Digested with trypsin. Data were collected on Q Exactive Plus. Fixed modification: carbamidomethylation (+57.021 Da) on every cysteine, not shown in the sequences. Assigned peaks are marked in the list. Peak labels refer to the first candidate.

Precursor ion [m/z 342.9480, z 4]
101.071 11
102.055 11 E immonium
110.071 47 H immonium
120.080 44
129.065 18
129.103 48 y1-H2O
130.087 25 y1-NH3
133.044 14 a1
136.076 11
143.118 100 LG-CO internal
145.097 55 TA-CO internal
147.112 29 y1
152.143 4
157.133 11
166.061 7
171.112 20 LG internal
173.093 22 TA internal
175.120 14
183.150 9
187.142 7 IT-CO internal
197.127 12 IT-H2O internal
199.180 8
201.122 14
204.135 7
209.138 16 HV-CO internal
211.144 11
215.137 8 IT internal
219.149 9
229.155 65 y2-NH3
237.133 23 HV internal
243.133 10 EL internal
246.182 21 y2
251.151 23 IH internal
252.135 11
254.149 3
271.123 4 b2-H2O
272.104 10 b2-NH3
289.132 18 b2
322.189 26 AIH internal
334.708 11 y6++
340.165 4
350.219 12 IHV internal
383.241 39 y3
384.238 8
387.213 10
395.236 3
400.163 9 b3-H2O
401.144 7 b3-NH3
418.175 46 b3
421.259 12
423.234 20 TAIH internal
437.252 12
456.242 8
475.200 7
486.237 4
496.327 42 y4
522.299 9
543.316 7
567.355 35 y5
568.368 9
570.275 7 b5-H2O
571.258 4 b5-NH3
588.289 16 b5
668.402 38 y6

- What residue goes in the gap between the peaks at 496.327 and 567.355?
  A difference of 71.028 is observed; it matches alanine (A), residue mass 71.037.

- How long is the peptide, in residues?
  Peptide length = 12 residues.

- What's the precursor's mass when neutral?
  It comes to 1367.763 Da, via (m/z − 1.00728) × 4.

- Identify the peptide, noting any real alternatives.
  CKELGITAIHVK [high]